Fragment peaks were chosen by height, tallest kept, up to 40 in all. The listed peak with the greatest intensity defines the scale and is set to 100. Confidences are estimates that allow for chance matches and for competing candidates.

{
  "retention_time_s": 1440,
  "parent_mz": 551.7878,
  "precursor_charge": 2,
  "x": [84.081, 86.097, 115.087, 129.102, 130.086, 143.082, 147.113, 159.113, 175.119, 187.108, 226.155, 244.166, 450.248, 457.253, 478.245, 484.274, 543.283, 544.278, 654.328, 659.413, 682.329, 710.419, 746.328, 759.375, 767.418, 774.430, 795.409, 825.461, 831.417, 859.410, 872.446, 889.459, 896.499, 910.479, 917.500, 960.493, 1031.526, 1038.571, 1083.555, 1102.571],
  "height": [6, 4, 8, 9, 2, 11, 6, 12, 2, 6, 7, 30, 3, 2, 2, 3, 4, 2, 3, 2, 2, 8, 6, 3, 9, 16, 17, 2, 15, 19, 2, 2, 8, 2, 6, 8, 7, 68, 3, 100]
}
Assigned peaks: 147.113: y1, 244.166: y2, 774.430: y7, 889.459: y8, 960.493: y9, 1031.526: y10, 143.082: b2, 746.328: b8, 859.410: b9, 129.102: y1-H2O, 130.086: y1-NH3, 226.155: y2-H2O, 544.278: y5-NH3, 825.461: y8-CH4SO, 896.499: y9-CH4SO, 682.329: b8-CH4SO, 795.409: b9-CH4SO, 115.087: a2, 831.417: a9, 1102.571: parent, 84.081: immonium K-NH3, 86.097: immonium L/I
Peptide call: AAADGRGM[+15.9949]LPK (0.99)
Modifications: oxidation on M8
Precursor error: +0.9 ppm
Explained intensity: 68%
Species: Homo sapiens
Observed mass: 1101.561 Da

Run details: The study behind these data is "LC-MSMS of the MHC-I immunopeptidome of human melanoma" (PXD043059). The analysed material came from Homo sapiens. The sample: extract: MHC class I immunoprecipitated peptides. Digestion protocol: none (no protease). Instrument of acquisition: orbitrap.